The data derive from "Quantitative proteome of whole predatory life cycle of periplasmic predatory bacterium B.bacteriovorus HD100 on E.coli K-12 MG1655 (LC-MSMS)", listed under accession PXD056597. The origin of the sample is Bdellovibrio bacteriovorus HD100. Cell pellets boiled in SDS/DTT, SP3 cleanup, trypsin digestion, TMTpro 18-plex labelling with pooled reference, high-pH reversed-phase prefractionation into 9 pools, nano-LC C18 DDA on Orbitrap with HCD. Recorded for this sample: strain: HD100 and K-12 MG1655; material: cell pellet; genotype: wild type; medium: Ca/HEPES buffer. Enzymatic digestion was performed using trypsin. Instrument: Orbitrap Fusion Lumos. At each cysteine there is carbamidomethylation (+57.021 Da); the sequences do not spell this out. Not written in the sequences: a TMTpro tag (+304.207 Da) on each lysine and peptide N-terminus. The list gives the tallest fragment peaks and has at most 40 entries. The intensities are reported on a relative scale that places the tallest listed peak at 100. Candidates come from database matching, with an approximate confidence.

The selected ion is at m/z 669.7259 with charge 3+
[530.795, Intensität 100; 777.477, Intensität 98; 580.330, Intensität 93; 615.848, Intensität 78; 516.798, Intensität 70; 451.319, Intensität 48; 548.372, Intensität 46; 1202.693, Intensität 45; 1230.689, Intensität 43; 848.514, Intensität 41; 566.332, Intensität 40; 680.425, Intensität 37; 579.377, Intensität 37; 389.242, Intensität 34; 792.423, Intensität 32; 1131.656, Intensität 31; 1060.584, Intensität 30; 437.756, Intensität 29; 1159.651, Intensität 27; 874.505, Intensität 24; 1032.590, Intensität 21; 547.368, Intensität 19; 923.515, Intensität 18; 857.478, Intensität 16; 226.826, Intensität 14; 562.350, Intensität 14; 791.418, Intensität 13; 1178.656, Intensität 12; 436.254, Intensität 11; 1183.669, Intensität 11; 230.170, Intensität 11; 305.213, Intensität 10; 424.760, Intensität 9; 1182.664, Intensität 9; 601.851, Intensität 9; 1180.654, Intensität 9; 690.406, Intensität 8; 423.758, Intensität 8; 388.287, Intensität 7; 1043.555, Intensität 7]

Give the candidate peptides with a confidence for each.
RVEGQWVAPTQK (confidence 0.99)

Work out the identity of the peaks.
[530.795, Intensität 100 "b6++"; 777.477, Intensität 98 "y4+"; 580.330, Intensität 93 "b7++"; 615.848, Intensität 78 "b8++"; 516.798, Intensität 70 "?"; 451.319, Intensität 48 "y1+"; 548.372, Intensität 46 "?"; 1202.693, Intensität 45 "a8+"; 1230.689, Intensität 43 "b8+"; 848.514, Intensität 41 "y5+"; 566.332, Intensität 40 "?"; 680.425, Intensität 37 "y3+"; 579.377, Intensität 37 "y2+"; 389.242, Intensität 34 "y4++"; 792.423, Intensität 32 "?"; 1131.656, Intensität 31 "a7+"; 1060.584, Intensität 30 "b6+"; 437.756, Intensität 29 "b5++"; 1159.651, Intensität 27 "b7+"; 874.505, Intensität 24 "b5+"; 1032.590, Intensität 21 "a6+"; 547.368, Intensität 19 "?"; 923.515, Intensität 18 "?"; 857.478, Intensität 16 "b5-NH3+"; 226.826, Intensität 14 "?"; 562.350, Intensität 14 "y2-NH3+"; 791.418, Intensität 13 "?"; 1178.656, Intensität 12 "?"; 436.254, Intensität 11 "?"; 1183.669, Intensität 11 "?"; 230.170, Intensität 11 "?"; 305.213, Intensität 10 "tag ion"; 424.760, Intensität 9 "y5++"; 1182.664, Intensität 9 "?"; 601.851, Intensität 9 "?"; 1180.654, Intensität 9 "?"; 690.406, Intensität 8 "?"; 423.758, Intensität 8 "?"; 388.287, Intensität 7 "?"; 1043.555, Intensität 7 "b6-NH3+"]

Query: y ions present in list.
y1, y2, y3, y4 and y5.

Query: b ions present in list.
b5, b6, b7 and b8.

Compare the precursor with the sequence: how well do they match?
The calculated m/z equals 669.7259; accordingly, the error equals 0.0 ppm.

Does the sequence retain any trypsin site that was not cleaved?
Count: 1. Location: after R1.